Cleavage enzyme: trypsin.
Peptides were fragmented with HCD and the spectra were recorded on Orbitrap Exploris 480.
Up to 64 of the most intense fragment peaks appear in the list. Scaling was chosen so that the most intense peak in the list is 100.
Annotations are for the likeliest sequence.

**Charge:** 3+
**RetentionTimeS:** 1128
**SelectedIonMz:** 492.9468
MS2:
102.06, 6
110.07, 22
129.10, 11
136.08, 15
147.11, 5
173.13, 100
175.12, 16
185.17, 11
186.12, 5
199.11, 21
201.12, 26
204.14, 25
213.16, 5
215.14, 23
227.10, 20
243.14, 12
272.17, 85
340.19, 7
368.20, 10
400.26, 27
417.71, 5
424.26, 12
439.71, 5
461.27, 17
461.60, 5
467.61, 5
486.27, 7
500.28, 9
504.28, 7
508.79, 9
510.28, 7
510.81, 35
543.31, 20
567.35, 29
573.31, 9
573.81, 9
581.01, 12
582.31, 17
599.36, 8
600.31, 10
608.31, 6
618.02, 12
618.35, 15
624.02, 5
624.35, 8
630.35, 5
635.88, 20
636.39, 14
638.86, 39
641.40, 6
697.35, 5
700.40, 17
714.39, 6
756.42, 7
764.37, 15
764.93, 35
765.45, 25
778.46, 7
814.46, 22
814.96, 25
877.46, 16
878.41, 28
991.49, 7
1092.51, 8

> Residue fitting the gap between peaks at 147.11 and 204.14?
Observed difference: 57.03. Matching residue: glycine (G). Residue mass: 57.02.

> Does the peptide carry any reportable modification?
Negative.

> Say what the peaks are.
147.11: y1 +K; 204.14: y2 +G; 400.26: y4 +PV; 641.40: y6 +QL; 778.46: y7 +H; 582.31: y10^2+ +EQQ; 638.86: y11^2+ +L; 201.12: b2 +SL; 129.10: y1-H2O; 186.12: y2-H2O; 573.31: y10-H2O^2+; 630.35: y11-NH3^2+; 173.13: a2; 102.06: imm. E; 110.07: imm. H; 573.81: y10-H2O^2+ isotope

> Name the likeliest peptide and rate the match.
SLLEQQHQLPVGK - firm

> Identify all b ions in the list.
b2.

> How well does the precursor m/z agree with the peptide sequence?
Expected m/z 492.9438; deviation +6.0 ppm.

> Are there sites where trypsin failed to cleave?
No site was missed.